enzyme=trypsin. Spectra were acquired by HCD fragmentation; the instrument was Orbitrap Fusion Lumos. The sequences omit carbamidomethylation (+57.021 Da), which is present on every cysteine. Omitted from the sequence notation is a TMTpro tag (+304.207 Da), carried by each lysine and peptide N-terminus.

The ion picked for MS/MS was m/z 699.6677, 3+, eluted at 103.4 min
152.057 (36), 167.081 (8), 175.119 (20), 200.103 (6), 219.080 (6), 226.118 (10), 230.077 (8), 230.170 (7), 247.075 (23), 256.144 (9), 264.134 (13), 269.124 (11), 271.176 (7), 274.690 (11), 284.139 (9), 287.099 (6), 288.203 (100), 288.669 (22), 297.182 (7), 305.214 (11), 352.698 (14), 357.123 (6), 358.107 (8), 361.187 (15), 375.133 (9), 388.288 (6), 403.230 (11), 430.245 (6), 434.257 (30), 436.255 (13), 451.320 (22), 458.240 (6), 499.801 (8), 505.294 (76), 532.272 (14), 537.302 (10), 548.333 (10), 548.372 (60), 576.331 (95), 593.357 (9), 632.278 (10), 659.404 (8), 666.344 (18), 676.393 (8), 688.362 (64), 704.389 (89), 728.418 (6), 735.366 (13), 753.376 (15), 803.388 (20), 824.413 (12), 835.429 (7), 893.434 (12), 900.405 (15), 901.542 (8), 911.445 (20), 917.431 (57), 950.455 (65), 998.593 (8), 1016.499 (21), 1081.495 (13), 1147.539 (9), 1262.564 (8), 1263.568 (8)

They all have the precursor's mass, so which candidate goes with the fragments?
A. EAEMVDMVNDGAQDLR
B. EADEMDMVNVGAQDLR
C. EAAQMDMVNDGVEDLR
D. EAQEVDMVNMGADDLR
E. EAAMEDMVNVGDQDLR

C - EAAQMDMVNDGVEDLR. b and y ion matches: 5 for A, 5 for B, 17 for C, 5 for D and 6 for E.

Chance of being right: 0.99
Annotation: 175.119 is y1, 200.103 is int AQ, 219.080 is int MD-CO, 230.077 is int ND, 247.075 is int MD, 271.176 is y2-NH3, 287.099 is int NDG, 288.203 is y2, 305.214 is cleaved tag, 375.133 is int QMD, 403.230 is y3, 434.257 is b1, 505.294 is b2, 532.272 is y4, 548.333 is a3, 576.331 is b3, 676.393 is a4, 688.362 is y6, 704.389 is b4, 803.388 is y7, 835.429 is b5, 900.405 is y8-NH3, 917.431 is y8, 950.455 is b6, 1016.499 is y9, 1081.495 is b7, 1147.539 is y10, 1262.564 is y11, 1263.568 is y11 13C